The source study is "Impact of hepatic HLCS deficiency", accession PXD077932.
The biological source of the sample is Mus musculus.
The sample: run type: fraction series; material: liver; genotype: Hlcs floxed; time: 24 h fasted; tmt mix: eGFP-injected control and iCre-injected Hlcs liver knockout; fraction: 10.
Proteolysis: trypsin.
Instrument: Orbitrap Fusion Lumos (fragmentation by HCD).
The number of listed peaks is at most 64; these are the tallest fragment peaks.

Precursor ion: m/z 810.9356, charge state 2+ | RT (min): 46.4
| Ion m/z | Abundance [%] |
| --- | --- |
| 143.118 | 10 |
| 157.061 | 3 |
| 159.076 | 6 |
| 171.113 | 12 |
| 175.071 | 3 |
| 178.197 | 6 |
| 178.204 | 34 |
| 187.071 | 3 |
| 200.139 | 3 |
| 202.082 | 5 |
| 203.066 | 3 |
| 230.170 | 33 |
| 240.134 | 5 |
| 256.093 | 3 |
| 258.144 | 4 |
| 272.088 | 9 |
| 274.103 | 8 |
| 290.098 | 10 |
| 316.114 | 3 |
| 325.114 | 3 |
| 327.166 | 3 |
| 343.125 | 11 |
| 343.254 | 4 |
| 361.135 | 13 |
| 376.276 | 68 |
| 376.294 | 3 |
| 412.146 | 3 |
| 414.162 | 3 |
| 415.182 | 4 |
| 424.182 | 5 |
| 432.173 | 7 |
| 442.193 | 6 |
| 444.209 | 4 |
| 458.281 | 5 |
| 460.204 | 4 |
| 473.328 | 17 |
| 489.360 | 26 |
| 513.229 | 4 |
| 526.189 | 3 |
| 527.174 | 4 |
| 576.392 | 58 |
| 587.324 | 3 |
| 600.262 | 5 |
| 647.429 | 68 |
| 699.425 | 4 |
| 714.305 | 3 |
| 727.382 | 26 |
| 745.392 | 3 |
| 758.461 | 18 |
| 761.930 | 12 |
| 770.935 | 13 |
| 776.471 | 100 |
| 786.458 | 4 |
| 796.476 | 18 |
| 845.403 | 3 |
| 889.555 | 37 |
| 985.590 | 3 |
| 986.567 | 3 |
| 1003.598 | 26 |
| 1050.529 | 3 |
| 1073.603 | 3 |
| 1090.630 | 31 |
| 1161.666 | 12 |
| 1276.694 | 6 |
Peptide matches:
1) VASSDASNIEASIK(tmt) - 0.99
PTMs: a TMT 6/10/11-plex tag on K14
Molecular formula: C65[13C]4H118N17[15N]O26
Theoretical neutral mass: 1619.8569 Da
Explained intensity: 75%
Measured neutral mass: 1619.857 Da
Peak annotations: 143.118 (a(2)); 157.061 (int. SS-18); 159.076 (int. AS); 171.113 (b(2)); 175.071 (int. SS); 187.071 (int. DA); 202.082 (int. SN); 203.066 (int. SD); 230.170 (intact tag); 240.134 (b(3)-18); 256.093 (int. SDA-18); 258.144 (b(3)); 272.088 (int. SSD-18); 274.103 (int. SDA); 290.098 (int. SSD); 327.166 (b(4)-18); 361.135 (int. ASSD); 376.276 (y(1)); 442.193 (b(5)-18); 444.209 (int. SNIE); 460.204 (b(5)); 489.360 (y(2)); 513.229 (b(6)-18); 576.392 (y(3)); 600.262 (b(7)-18); 647.429 (y(4)); 714.305 (b(8)-18); 758.461 (y(5)-18); 776.471 (y(5)); 845.403 (b(9)); 889.555 (y(6)); 985.590 (y(7)-18); 986.567 (y(7)-17); 1003.598 (y(7)); 1073.603 (y(8)-17); 1090.630 (y(8)); 1161.666 (y(9)); 1276.694 (y(10))